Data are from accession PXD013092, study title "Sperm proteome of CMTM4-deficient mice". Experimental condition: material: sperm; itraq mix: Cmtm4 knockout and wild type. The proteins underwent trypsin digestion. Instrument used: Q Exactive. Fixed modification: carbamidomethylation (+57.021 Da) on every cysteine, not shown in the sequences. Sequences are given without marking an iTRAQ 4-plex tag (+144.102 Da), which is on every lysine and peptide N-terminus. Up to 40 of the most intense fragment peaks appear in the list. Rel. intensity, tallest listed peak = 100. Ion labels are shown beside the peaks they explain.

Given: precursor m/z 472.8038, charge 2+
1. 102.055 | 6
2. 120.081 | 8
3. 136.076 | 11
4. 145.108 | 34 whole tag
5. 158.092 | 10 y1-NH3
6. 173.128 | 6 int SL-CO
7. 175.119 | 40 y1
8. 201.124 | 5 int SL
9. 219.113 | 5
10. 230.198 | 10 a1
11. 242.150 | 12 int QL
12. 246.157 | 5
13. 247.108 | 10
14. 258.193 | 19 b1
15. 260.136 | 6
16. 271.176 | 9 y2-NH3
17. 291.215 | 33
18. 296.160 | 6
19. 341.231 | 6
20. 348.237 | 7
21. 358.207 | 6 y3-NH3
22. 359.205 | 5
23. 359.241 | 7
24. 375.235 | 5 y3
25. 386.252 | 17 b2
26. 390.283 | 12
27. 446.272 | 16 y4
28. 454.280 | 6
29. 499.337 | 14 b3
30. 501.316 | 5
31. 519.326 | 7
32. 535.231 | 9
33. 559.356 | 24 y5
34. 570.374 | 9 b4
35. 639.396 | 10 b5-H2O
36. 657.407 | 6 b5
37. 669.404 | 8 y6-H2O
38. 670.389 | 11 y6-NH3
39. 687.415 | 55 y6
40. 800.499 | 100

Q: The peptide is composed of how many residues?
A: It has 7 residues.

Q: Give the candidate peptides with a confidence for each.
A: {"LQLASLR": "secure"}

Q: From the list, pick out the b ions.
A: b1, b2, b3, b4 and b5.